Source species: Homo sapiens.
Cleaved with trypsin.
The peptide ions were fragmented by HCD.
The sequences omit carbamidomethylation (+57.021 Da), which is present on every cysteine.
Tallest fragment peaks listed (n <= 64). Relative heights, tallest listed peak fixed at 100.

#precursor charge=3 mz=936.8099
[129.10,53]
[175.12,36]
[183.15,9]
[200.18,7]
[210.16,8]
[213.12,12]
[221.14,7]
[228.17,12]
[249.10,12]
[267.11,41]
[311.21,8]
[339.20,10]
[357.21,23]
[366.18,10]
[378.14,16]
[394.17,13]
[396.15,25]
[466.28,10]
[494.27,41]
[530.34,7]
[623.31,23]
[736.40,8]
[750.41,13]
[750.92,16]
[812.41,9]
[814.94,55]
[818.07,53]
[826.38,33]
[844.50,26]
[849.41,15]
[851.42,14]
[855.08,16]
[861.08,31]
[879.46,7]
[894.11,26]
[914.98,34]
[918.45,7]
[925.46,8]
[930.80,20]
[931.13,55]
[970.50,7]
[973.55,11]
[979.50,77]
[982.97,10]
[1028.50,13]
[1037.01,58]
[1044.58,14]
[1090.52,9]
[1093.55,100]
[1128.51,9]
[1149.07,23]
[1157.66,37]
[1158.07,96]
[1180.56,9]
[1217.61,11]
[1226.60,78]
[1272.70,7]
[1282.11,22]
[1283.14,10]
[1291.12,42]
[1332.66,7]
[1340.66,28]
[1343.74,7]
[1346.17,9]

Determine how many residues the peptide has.
Number of residues: 24.

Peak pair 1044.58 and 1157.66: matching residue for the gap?
Peak-to-peak difference 113.08; matches leucine or isoleucine (L/I), residue mass 113.08.

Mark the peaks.
y1	175.12
a2	200.18
b2-18	210.16
b2	228.17
internal Q(deam)H	267.11
b3-18	339.20
b3	357.21
internal VQ(deam)H	366.18
internal Q(deam)HE-18	378.14
internal Q(deam)HE	396.15
a4	466.28
b4	494.27
y4	530.34
b5	623.31
b6	736.40
y13^2	750.41
y13^2 iso1	750.92
y14^2	814.94
y21^3	818.07
b14^2	826.38
y7	844.50
b7	851.42
y22^3	861.08
y15^2	879.46
y23^3	894.11
y16^2	914.98
b16^2	918.45
p-18^3	930.80
p-17^3	931.13
y17-18^2	970.50
y8	973.55
y17^2	979.50
b17^2	982.97
y18-17^2	1028.50
y18^2	1037.01
y9	1044.58
b19^2	1090.52
y19^2	1093.55
y20-18^2	1149.07
y10	1157.66
y20^2	1158.07
y21-18^2	1217.61
y21^2	1226.60
y11	1272.70
y22-18^2	1282.11
y22^2	1291.12
y23^2	1340.66

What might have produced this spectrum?
KVQ(deam)HELDEAEERADIAESQVNKLR
Posterior probability: 0.99